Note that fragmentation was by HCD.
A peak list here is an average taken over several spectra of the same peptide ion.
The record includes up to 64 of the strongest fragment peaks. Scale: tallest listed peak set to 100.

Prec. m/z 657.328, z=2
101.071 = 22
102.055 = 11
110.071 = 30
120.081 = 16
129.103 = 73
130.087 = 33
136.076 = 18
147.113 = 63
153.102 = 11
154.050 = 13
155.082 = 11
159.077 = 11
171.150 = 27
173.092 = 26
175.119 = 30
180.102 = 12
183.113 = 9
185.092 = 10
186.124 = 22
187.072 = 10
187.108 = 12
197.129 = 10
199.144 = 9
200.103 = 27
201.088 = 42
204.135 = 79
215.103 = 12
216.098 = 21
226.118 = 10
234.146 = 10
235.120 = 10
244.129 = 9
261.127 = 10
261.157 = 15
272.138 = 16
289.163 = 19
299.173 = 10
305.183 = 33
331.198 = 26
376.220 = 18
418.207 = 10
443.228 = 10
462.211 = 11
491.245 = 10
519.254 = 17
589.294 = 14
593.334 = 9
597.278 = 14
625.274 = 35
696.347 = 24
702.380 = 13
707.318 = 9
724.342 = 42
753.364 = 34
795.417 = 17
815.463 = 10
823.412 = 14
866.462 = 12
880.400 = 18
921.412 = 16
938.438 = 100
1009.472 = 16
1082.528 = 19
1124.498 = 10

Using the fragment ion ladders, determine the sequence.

Converting the precursor at m/z 657.328 (2+) to neutral mass gives 1312.641 Da.

From a start of water plus a proton (19.018), the y ions read from the C-terminal end:
y1 147.113: +128.095 = K
y2 204.135: +57.022 = G
y3 305.183: +101.048 = T
y4 376.220: +71.037 = A
y5 491.245: +115.025 = D
Step from the final y ion to the whole peptide (MH+): 822.40 = a gap of unknown composition

b ladder (N-terminus first), start = proton (1.007):
b2 272.138: +271.131 = a gap (could be D + R, in either order)
b3 462.211: +190.073 = W(+3.99)
b4 625.274: +163.063 = Y
b5 724.342: +99.068 = V
b6 823.412: +99.070 = V
b7 938.438: +115.026 = D
b8 1009.472: +71.034 = A
The gap from the last b ion to the whole peptide (MH+, less water) is 286.17, which corresponds to a gap of unknown composition

Sequence with mass gaps: <271.131>W(kyn)YVVDATGK.

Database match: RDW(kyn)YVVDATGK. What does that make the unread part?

RD accounts for the 271.131 gap (calc. 271.128).
Its calculated mass is 1312.641 Da, and the precursor gives 1312.641.

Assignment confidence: 99%
Peaks accounted for: b7 = 938.438 | y2 = 204.135 | y1-H2O = 129.103 | y1 = 147.113 | b5 = 724.342 | b4 = 625.274 | y1-NH3 = 130.087 | y3 = 305.183 | a5 = 696.347 | y2-H2O = 186.124 | imm(Y) = 136.076 | y4 = 376.220 | a6 = 795.417 | b7-NH3 = 921.412 | b8 = 1009.472 | b2 = 272.138 | b6 = 823.412 | a4 = 597.278 | y2-NH3 = 187.108 | b3 = 462.211 | y5 = 491.245 | b5-NH3 = 707.318